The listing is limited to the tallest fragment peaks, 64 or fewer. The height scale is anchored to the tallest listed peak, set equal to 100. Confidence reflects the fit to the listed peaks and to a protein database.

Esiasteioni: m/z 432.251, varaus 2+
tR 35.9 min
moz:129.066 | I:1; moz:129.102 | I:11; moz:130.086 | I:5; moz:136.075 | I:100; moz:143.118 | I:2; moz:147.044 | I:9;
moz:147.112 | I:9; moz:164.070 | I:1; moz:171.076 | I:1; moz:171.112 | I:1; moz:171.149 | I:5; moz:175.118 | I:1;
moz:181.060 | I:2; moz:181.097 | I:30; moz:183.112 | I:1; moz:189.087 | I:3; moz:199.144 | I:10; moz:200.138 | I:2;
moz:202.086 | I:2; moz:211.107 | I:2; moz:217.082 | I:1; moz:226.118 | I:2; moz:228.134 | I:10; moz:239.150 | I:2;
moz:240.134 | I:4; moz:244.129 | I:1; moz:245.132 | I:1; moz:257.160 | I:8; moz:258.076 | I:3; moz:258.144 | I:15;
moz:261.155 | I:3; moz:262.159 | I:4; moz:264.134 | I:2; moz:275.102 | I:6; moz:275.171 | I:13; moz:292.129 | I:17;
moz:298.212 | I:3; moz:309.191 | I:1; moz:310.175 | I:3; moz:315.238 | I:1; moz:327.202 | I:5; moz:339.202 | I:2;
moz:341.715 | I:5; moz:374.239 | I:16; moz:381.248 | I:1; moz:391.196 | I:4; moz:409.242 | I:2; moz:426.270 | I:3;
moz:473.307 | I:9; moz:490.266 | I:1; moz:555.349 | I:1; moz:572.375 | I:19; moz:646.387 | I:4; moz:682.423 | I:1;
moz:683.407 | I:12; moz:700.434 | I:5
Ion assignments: y1-H2O at 129.102 | y1-NH3 at 130.086 | Y immonium at 136.075 | y1 at 147.112 | int. VV-CO at 171.149 | int. VV at 199.144 | int. QV-CO at 200.138 | int. QV at 228.134 | y2-H2O at 257.160 | y2-NH3 at 258.144 | a2 at 264.134 | b2-NH3 at 275.102 | y2 at 275.171 | b2 at 292.129 | int. VVV at 298.212 | int. QVV at 327.202 | y3 at 374.239 | b3 at 391.196 | int. QVVV at 426.270 | y4 at 473.307 | b4 at 490.266 | y5-NH3 at 555.349 | y5 at 572.375 | y6-NH3 at 683.407 | y6 at 700.434
Top hit: YQVVVQK
Confidence: very strong
Close rivals: nothing close
Molecular formula: C40H66N10O11
Matched intensity: 75%
Bonds covered: 6 of 6
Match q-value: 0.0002
Taxon: Marchantia polymorpha
Measured neutral mass: 862.487 Da

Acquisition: The material is from Marchantia polymorpha. The digest was prepared with trypsin. Instrument: Orbitrap Exploris 480; fragmentation: HCD.